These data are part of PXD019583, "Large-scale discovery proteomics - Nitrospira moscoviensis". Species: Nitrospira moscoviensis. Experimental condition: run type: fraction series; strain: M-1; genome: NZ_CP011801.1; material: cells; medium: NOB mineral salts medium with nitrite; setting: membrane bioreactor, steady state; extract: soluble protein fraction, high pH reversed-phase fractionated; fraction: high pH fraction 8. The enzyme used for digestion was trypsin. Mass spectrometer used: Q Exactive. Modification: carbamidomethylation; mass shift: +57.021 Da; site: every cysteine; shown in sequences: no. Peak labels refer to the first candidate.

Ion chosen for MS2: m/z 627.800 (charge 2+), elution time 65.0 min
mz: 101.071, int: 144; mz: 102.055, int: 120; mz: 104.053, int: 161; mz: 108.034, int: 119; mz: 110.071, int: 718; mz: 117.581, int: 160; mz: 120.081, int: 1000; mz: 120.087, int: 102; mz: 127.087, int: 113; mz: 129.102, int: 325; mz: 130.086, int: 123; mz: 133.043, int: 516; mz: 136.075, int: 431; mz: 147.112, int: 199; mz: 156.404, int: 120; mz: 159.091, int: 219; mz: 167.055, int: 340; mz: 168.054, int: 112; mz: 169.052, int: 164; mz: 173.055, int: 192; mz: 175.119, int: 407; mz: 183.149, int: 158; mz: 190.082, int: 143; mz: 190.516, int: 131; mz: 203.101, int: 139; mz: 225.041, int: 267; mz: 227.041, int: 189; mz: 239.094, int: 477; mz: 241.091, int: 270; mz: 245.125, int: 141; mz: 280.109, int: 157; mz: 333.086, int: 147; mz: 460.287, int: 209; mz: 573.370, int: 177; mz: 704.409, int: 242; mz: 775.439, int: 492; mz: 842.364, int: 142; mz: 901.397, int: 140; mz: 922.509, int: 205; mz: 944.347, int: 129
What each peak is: 175.12 y1, 460.29 y4, 573.37 y5, 704.41 y6, 775.44 y7, 922.51 y8, 173.06 b2, 333.09 b3, 245.13 y2-NH3, 104.05 immonium M, 120.08 immonium F, 133.04 immonium C(cam)
Best hit: GDCFAMIVVSR (confident)
Modified residues: only the fixed ones | Molecular formula: C53H87N15O16S2 | Theoretical neutral mass: 1253.5897 Da | Bonds covered: 7 of 10 | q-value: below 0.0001 | Protein: Precorrin-2 C(20)-methyltransferase (cobI, A0A0K2GAM2) | Organism: Nitrospira moscoviensis | Measured neutral mass: 1253.585 Da